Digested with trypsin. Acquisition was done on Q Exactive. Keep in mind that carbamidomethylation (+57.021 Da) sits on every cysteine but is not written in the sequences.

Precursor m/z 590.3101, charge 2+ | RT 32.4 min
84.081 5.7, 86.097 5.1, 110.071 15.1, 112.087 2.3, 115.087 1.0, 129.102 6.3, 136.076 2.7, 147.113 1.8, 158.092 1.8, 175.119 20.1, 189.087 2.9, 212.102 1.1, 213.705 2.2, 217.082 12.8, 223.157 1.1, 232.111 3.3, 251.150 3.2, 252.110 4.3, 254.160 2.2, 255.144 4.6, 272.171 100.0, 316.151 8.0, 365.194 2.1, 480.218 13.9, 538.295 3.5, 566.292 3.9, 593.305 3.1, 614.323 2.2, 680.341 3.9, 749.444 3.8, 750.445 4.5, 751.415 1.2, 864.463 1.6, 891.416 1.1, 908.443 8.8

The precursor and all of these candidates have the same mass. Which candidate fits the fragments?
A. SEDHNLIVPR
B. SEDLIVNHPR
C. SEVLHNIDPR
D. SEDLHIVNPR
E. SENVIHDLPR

SEVLHNIDPR, candidate C.

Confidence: 99%
Identified fragments:
86.10: imm(L/I)
110.07: imm(H)
112.09: imm(R-NH3)
158.09: y1-NH3
175.12: y1
189.09: a2
217.08: b2
223.16: int LH-CO
251.15: int LH
252.11: int HN
254.16: y2-H2O
255.14: y2-NH3
272.17: y2
316.15: b3
365.19: int LHN
480.22: int HNID
538.30: a5
566.29: b5
614.32: y5
680.34: b6
864.46: y7
891.42: b8-NH3
908.44: b8